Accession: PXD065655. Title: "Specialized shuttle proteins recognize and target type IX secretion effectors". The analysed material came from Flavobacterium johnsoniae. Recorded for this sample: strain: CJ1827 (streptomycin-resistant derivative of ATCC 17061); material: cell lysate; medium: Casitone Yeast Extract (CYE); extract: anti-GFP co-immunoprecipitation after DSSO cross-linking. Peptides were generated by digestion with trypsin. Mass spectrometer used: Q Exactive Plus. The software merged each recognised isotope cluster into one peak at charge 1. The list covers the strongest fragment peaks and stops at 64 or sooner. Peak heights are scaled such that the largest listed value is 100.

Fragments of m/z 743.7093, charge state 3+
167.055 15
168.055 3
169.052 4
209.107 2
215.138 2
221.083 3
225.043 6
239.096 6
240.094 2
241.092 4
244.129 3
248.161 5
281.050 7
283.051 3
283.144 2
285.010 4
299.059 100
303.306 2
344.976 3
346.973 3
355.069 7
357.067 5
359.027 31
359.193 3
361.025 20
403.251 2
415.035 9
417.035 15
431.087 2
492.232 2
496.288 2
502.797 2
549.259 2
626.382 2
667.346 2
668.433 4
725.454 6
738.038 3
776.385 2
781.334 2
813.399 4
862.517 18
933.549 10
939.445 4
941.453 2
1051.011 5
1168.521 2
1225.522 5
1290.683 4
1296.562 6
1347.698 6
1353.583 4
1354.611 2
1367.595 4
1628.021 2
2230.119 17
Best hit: KDVLIVH(+57.02)AAGNDGYNIDETK [doubtful]; or KD(+57.02)VLIVHAAGNDGYNIDETK [doubtful]
Identified fragments (best match): {"b_2": 244.129, "y_2": 248.161, "y_3-H2O": 359.193, "y_4": 492.232, "b_9++": 502.797, "b_6": 668.433, "precursor-NH3+++": 738.038, "y_14++": 781.334, "b_7": 862.517, "b_8": 933.549, "y_8": 939.445, "y_19++": 1051.011, "y_10": 1168.521, "y_11": 1225.522, "b_12": 1290.683, "y_12": 1296.562, "b_13": 1347.698, "y_13": 1367.595}